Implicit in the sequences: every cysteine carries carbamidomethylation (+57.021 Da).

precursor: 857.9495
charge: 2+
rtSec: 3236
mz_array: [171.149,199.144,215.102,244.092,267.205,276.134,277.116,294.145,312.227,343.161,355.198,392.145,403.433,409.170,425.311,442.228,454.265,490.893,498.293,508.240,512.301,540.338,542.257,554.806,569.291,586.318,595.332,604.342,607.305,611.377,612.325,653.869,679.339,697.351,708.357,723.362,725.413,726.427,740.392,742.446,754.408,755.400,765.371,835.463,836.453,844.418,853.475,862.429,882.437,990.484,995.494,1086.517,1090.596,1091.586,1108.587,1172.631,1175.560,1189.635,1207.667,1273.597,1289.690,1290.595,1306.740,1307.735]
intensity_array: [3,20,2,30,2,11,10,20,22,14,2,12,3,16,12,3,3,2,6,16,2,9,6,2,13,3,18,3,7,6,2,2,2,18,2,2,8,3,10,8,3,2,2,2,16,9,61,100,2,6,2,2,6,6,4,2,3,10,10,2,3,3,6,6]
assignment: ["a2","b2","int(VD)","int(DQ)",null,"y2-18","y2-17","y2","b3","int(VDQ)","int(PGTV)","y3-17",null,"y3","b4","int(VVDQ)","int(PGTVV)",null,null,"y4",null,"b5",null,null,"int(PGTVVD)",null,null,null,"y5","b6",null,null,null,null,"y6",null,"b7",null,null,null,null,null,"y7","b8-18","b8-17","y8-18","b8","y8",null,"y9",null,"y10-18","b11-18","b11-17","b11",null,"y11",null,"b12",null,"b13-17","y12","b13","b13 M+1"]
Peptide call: VVIIDANQPGTVVDQF
Confidence: 99%
Next best: none found
Modifications: none; Formula: C77H123N19O25; Mass error: -5.4 ppm; Bond coverage: 13 of 15; Precursor neutral mass: 1713.884 Da

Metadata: The sample is from Homo sapiens. For these spectra the fragmentation method was HCD.